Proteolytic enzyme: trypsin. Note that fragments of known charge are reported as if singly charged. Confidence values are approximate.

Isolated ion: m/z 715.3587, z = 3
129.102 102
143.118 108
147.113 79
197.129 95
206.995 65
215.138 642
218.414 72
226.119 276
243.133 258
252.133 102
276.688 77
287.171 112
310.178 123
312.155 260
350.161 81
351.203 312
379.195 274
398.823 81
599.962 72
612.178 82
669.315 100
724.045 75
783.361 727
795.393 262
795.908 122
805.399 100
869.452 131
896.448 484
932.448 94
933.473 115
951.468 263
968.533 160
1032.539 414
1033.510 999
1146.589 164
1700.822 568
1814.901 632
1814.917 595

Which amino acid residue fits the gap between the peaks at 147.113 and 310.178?
The separation is 163.065, consistent with tyrosine (Y) at residue mass 163.063.

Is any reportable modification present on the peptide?
No reportable modification.

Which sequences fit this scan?
ELSPQESNIIHIGSQNSYK
Chance of being right: 99%

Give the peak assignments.
  147.113 y1
  310.178 y2
  783.361 y7
  896.448 y8
  1033.510 y9
  1146.589 y10
  795.393 y14++
  1814.901 y16
  951.468 y17++
  243.133 b2
  129.102 y1-H2O
  379.195 y3-H2O
  1700.822 y15-NH3
  312.155 b3-H2O
  215.138 a2
  226.119 internal PQ
  669.315 internal PQESNI

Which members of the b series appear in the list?
b2.

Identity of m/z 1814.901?
Ion: y16. m/z: 1814.901. Corresponds to the last 16 residues (PQESNIIHIGSQNSYK), charge 1+.